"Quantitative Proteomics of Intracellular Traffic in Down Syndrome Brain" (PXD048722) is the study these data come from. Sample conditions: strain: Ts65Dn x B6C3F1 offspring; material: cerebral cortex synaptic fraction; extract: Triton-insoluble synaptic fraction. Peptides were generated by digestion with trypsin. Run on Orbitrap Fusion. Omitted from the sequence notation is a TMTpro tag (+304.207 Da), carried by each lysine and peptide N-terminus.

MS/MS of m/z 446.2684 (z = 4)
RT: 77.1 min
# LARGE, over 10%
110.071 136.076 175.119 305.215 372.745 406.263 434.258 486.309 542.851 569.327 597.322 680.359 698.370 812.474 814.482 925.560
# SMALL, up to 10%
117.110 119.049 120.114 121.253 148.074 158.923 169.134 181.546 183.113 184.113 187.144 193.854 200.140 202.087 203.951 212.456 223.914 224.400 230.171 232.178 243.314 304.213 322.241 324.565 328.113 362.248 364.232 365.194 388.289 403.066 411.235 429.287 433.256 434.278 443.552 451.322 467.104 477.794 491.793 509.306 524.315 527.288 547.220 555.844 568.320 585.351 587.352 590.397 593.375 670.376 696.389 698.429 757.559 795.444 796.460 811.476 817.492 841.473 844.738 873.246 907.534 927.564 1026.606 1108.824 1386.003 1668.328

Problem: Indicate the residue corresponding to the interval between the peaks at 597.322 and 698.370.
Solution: A residue mass of 101.048, that of threonine (T), matches the observed gap of 101.048.

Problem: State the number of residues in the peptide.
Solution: 9 residues.

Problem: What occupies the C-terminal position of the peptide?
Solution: R, arginine.

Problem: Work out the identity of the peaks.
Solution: 110.07 [H immonium]; 136.08 [Y immonium]; 175.12 [y_1]; 304.21 [y_2++]; 305.22 [tag ion]; 364.23 [y_3-NH3++]; 365.19 [int NIH]; 372.75 [y_3++]; 406.26 [a_1]; 429.29 [y_4++]; 434.26 [b_1]; 477.79 [y_5-NH3++]; 486.31 [y_5++]; 542.85 [y_6++]; 569.33 [a_2]; 590.40 [y_2-NH3]; 593.38 [y_7++]; 597.32 [b_2]; 670.38 [a_3]; 680.36 [b_3-H2O]; 698.37 [b_3]

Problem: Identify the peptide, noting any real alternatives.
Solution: EYTINIHKR
Assignment confidence: secure

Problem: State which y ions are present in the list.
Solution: y1, y2, y3, y4, y5, y6 and y7.

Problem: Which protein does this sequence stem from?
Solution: Large ribosomal subunit protein eL31 (Rpl31, P62900), residues 24 to 32.

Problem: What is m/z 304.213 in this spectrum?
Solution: That's y_2++ at m/z 304.213, in other words the last 2 residues (KR), charge 2+.

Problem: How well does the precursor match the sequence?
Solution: Against the calculated m/z of 446.2684, the error is 0.0 ppm.